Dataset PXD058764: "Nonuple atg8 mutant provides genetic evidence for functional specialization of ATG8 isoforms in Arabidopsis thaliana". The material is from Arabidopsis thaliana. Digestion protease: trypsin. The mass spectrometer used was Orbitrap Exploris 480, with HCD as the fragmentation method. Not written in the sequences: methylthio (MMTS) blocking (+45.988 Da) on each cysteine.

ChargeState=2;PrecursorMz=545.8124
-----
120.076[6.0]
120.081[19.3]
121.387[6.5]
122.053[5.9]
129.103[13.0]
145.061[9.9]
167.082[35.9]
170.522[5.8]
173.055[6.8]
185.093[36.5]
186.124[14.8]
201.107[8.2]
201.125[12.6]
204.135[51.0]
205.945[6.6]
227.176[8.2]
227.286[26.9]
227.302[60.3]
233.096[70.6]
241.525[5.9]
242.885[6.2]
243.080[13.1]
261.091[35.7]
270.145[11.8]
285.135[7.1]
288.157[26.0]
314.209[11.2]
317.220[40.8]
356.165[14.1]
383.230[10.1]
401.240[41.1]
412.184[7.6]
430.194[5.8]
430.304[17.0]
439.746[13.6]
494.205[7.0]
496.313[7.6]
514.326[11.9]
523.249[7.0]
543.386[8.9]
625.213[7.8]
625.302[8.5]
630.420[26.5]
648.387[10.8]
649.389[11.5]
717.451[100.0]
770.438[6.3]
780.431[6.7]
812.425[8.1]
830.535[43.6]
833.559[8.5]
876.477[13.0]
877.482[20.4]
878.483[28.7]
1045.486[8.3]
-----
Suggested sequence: EMISSLLIGK
Estimated probability: 99%
Alternatives: none close
Mods: none
Molecular formula: C48H87N11O15S
Monoisotopic mass: 1089.6104 Da
Intensity explained: 55%
Bond coverage: 7 of 9
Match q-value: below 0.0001
Observed mass: 1089.610 Da
Marked peaks: y1-H2O 129.103, y2-H2O 186.124, internal-IS 201.125, y2 204.135, internal-LL 227.176, a2 233.096, b2-H2O 243.080, b2 261.091, internal-ISS-H2O 270.145, internal-ISS 288.157, internal-SLL 314.209, y3 317.220, b3-H2O 356.165, internal-ISSL 401.240, y4 430.304, y5 543.386, y6 630.420, y7 717.451, y8 830.535